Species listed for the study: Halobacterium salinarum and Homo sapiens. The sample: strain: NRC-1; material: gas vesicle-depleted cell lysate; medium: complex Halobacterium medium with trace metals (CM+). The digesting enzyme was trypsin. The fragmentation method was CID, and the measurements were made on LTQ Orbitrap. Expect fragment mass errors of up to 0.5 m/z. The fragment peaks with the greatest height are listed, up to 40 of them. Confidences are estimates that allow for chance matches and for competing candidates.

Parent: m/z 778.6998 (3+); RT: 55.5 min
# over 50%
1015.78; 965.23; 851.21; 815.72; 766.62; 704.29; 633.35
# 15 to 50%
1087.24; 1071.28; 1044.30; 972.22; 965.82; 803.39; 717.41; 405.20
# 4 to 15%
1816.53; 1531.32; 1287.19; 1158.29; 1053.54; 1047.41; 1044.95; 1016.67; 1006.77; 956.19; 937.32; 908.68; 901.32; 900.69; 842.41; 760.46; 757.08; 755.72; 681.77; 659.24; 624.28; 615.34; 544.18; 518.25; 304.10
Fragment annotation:
y2: 304.10
y3: 405.20
y4: 518.25
y5: 633.35
y6: 704.29
y7: 803.39
y9: 1047.41
y11²⁺: 624.28
y12²⁺: 681.77
y13²⁺: 717.41
y19²⁺: 1053.54
b6: 659.24
b8: 901.32
b9: 972.22
b10: 1087.24
b11: 1158.29
b14: 1531.32
b14²⁺: 766.62
b15²⁺: 815.72
b16²⁺: 851.21
b17: 1816.53
b17²⁺: 908.68
b18²⁺: 965.23
b19²⁺: 1015.78
y17-H2O²⁺: 937.32
b14-H2O²⁺: 757.08
b16-H2O²⁺: 842.41
b18-H2O²⁺: 956.19
b19-H2O²⁺: 1006.77
b20-H2O²⁺: 1071.28
a7: 760.46
y5-H2O or y11-H2O²⁺: 615.34
Candidate peptides:
* VETLTDELADAEDEVADLTER	99%
Bonds covered: 13 of 20
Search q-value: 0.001
Observed mass: 2333.078 Da
Order taken from the database: V1-E2, T3-D6, E7-L8, D13-E14, E20-R21